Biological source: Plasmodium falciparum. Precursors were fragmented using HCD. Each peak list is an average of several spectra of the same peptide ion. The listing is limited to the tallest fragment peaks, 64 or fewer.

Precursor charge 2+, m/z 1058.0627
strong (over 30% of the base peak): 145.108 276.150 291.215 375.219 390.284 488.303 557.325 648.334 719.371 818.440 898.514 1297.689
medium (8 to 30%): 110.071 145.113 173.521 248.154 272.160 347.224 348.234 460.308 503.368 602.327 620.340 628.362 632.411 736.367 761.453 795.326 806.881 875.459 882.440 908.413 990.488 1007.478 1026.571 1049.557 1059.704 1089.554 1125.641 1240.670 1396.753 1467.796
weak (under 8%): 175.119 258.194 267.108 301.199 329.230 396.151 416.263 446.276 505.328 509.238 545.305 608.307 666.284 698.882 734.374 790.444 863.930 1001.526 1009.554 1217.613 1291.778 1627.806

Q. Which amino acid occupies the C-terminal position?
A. K, lysine.

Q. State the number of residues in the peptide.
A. The peptide is 16 residues long.

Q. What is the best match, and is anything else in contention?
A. [iTRAQ4plex]-MVLC[Carbamidomethyl]AVGDVQHEEIVK[iTRAQ4plex], 0.99

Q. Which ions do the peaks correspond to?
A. imm. H 110.071, whole tag 145.108, a1 248.154, internal-HE 267.108, b1 276.150, y1 291.215, a2 347.224, b2 375.219, y2 390.284, internal-HEE 396.151, a3 460.308, b3 488.303, y3 503.368, internal-HEEI 509.238, a4 620.340, y4 632.411, b4 648.334, y11++ 698.882, b5 719.371, y5 761.453, a6 790.444, b13++ 806.881, b6 818.440, b7 875.459, y6 898.514, b8 990.488, y7-NH3 1009.554, y7 1026.571, precursor-NH3++ 1049.557, b9 1089.554, y8 1125.641, b10 1217.613, y9 1240.670, y10 1297.689, y11 1396.753, y12 1467.796

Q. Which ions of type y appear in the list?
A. y1, y2, y3, y4, y5, y6, y7, y8, y9, y10, y11 and y12.